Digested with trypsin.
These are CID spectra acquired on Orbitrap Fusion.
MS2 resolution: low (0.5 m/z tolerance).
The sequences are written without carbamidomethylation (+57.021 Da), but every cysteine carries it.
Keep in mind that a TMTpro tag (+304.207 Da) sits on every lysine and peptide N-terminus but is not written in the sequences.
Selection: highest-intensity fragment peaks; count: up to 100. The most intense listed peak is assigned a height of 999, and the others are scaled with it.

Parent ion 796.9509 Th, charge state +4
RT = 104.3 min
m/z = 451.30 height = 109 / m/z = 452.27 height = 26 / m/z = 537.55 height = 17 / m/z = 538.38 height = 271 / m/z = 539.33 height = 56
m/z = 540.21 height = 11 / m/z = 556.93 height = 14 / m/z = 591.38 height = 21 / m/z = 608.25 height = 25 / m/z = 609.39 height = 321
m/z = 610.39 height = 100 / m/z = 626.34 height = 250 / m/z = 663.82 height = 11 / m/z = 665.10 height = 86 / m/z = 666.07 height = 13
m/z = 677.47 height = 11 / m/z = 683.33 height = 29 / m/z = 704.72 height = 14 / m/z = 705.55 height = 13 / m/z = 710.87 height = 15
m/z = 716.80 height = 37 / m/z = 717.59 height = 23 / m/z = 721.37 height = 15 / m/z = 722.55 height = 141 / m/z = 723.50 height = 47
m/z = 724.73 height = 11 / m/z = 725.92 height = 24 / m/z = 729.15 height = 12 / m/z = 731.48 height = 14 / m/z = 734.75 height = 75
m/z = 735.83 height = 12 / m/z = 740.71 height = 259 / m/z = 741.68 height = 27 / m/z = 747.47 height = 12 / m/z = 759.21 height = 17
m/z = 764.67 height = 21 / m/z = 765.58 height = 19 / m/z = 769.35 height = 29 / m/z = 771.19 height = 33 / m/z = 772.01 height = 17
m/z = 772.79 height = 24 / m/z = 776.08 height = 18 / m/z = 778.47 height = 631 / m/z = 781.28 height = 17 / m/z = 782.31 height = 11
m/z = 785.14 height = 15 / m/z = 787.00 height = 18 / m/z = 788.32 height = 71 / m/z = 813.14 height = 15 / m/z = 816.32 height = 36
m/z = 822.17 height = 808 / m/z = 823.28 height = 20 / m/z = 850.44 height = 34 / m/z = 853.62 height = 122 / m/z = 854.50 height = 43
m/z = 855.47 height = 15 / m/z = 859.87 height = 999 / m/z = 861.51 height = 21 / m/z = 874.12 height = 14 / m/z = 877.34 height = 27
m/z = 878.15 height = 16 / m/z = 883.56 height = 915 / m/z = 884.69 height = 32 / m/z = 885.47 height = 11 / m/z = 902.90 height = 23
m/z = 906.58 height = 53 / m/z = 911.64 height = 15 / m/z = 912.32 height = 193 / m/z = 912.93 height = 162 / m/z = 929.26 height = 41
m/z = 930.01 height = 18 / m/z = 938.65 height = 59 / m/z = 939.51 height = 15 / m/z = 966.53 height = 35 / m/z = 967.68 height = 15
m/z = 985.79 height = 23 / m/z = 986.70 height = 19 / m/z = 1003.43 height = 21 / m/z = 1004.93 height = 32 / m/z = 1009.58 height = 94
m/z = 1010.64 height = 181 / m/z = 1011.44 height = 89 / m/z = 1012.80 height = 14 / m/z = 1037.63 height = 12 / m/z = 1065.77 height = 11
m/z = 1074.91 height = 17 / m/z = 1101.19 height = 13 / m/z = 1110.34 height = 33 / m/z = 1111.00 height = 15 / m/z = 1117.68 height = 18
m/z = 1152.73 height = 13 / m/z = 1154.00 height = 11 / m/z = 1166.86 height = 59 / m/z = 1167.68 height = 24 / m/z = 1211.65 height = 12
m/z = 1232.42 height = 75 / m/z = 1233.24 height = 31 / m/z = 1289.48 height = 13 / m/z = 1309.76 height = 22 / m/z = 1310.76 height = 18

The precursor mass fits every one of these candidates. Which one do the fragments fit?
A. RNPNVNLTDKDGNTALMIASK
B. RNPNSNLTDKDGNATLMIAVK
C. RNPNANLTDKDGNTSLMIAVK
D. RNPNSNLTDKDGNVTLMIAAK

A, RNPNVNLTDKDGNTALMIASK. Matched b and y ion counts: 28 for A, 6 for B, 7 for C and 4 for D.

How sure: confident
Peaks accounted for: 451.30: y1, 452.27: y1 M+1, 538.38: y2, 539.33: y2 M+1, 591.38: y3-H2O, 609.39: y3, 610.39: y3 M+1, 626.34: b11^3, 665.10: b9^2, 722.55: y4, 723.50: y4 M+1, 740.71: b15^3, 778.47: b16^3, 822.17: b17^3, 853.62: y5, 854.50: y5 M+1, 859.87: b18^3, 883.56: b19^3, 912.32: b20^3, 929.26: y12^2, 938.65: b11^2, 966.53: y6, 967.68: y6 M+1, 1110.34: b15^2, 1166.86: b16^2, 1232.42: b17^2, 1309.76: y10, 1310.76: y10 M+1